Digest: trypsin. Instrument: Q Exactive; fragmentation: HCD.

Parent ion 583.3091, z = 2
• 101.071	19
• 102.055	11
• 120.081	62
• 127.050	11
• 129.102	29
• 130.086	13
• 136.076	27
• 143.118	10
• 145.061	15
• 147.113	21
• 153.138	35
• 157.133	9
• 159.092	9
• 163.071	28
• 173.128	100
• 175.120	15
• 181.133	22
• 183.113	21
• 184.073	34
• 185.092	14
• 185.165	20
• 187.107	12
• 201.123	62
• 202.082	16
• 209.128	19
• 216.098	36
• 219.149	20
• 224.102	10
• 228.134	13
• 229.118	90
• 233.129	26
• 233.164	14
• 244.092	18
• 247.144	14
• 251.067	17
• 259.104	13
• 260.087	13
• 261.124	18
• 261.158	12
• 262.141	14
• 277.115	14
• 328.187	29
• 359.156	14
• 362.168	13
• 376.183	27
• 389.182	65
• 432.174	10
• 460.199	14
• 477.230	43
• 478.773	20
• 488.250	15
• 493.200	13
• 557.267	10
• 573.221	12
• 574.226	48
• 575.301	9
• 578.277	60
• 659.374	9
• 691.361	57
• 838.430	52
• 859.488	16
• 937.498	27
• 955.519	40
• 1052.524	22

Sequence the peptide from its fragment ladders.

Taking the precursor at m/z 583.3091 with its charge of 2+, we get a neutral mass of 1164.604 Da.

In the y series, reading runs from the C-terminus and begins at water plus a proton (19.018):
y1 147.113: +128.095 = K
y2 262.141: +115.028 = D
y3 376.183: +114.042 = N
y4 477.230: +101.047 = T
y5 578.277: +101.047 = T
y6 691.361: +113.084 = L/I
y7 838.430: +147.069 = F
y8 937.498: +99.068 = V
y9 1052.524: +115.026 = D
Delta (MH+ - last y): 113.09 = L/I

b-ion ladder, read starting at the N-terminus, from a single proton (1.007):
b2 229.118: +228.111 = a gap that may be D + L/I, or E + V, or M + P (this step gives no order)
b3 328.187: +99.069 = V

IDVFLTTNDK is the matched peptide, and its calculated mass is 1164.603 Da. Telling L from I takes more than these masses.

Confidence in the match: 99%
Labelled peaks: 147.113: y(1), 262.141: y(2), 376.183: y(3), 477.230: y(4), 578.277: y(5), 691.361: y(6), 838.430: y(7), 937.498: y(8), 1052.524: y(9), 229.118: b(2), 328.187: b(3), 129.102: y(1)-H2O, 130.086: y(1)-NH3, 359.156: y(3)-NH3, 460.199: y(4)-NH3, 201.123: a(2), 362.168: internal DVF, 432.174: internal TTND, 120.081: Imm-F